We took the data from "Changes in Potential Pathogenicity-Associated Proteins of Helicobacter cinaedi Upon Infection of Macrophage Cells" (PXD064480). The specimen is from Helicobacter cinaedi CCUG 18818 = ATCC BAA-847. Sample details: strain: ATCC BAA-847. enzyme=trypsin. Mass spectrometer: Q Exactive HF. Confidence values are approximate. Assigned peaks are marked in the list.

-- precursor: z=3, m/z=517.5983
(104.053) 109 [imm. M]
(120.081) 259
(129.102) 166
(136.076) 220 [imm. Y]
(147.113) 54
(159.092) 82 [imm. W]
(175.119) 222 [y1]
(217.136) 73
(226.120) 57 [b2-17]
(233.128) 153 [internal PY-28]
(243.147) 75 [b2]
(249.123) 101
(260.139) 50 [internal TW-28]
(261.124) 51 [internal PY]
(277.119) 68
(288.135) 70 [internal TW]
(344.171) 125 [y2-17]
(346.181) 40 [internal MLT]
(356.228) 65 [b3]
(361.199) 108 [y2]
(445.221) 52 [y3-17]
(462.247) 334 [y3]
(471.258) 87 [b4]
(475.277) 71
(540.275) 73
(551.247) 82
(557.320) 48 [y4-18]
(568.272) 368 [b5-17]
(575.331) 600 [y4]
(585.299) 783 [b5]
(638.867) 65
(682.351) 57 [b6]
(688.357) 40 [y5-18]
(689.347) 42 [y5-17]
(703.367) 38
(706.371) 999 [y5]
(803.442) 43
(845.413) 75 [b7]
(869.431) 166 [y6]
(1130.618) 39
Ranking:
- NKLDNPYMLTWR: very high
Modified residues: none; Formula: C70H107N19O19S; Theoretical neutral mass: 1549.7711 Da; Precursor error: +1.2 ppm; Explained intensity: 82%; Bond coverage: 10 of 11; Source protein: 3-octaprenyl-4-hydroxybenzoate decarboxylase (yigC, A0AAI8MNU3); Protein's organism: Helicobacter cinaedi; Order not fixed by the main ion series: N1-K2